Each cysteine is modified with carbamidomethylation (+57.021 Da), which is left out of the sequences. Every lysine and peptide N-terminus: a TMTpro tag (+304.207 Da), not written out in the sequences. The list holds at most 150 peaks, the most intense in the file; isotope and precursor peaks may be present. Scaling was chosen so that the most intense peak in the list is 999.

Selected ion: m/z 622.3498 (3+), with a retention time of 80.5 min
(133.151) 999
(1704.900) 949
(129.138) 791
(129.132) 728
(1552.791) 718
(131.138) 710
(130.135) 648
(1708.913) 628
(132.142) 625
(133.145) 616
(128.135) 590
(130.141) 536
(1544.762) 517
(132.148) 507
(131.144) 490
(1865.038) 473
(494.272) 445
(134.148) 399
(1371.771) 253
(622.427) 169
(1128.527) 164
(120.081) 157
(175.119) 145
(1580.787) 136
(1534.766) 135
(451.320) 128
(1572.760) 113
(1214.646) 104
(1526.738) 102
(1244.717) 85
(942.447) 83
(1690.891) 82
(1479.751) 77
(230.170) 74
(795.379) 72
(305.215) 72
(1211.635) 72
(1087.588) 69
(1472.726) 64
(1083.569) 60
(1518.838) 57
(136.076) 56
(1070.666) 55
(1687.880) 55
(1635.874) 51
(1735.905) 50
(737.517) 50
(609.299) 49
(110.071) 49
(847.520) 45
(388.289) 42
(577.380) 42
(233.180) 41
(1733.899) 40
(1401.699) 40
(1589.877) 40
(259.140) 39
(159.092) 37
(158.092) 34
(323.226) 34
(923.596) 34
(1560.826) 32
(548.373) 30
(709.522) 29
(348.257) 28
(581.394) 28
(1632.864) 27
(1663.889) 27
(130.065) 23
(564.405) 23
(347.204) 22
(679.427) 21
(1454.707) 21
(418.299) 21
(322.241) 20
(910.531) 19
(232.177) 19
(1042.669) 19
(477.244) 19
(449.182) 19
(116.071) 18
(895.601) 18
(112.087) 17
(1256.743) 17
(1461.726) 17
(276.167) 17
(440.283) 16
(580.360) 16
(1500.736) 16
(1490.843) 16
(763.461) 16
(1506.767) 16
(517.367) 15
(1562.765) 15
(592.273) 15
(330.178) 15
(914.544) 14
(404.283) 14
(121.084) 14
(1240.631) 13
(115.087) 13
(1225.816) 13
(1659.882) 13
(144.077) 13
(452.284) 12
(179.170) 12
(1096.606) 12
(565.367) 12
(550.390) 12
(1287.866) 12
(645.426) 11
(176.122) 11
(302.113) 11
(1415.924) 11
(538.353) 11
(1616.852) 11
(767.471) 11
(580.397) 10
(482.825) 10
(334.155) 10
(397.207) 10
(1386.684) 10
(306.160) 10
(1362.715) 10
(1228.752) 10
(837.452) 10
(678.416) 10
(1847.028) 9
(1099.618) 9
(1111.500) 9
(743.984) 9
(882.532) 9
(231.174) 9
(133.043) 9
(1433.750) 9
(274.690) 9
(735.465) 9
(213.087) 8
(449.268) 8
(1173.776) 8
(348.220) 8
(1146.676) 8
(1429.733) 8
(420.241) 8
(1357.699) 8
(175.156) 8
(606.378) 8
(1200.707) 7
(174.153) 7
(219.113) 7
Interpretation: KWFWDFATR
How sure: 0.99
Runners-up: -
Calculated mass: 1864.0281 Da | Precursor error: -0.3 ppm | Cleavages seen: 8 of 8 | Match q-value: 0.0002 | Protein match: Hemopexin (Hpx, P20059) | Taxon: Rattus norvegicus | Measured neutral mass: 1864.028 Da
Peak assignments: 175.119 is y1, 276.167 is y2, 347.204 is y3, 494.272 is y4, 609.299 is y5, 795.379 is y6, 942.447 is y7, 1128.527 is y8, 737.517 is b1, 923.596 is b2, 1070.666 is b3, 1256.743 is b4, 1371.771 is b5, 1518.838 is b6, 1589.877 is b7, 158.092 is y1-NH3, 259.140 is y2-NH3, 330.178 is y3-NH3, 477.244 is y4-NH3, 592.273 is y5-NH3, 1111.500 is y8-NH3, 837.452 is b8-NH3(2+), 709.522 is a1, 895.601 is a2, 1042.669 is a3, 1228.752 is a4, 1490.843 is a6, 1865.038 is parent, 449.182 is internal FWD, 112.087 is immonium R-NH3, 120.081 is immonium F, 159.092 is immonium W, 305.215 is cleaved tag, 128.135 is reporter ion, 129.132 is reporter ion, 129.138 is reporter ion, 130.135 is reporter ion, 130.141 is reporter ion, 131.138 is reporter ion, 131.144 is reporter ion, 132.142 is reporter ion, 132.148 is reporter ion, 133.145 is reporter ion, 133.151 is reporter ion, 134.148 is reporter ion, 121.084 is immonium F isotope, 176.122 is y1 isotope

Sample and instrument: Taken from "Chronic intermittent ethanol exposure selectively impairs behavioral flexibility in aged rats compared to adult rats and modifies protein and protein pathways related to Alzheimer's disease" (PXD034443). Biological source: Rattus norvegicus. The sample: material: hippocampus; time: aged (70 weeks old at start); tmt mix: ethanol gavage and water gavage rats; fraction: 4. Enzymatic digestion was performed using trypsin. MS instrument: Q Exactive HF.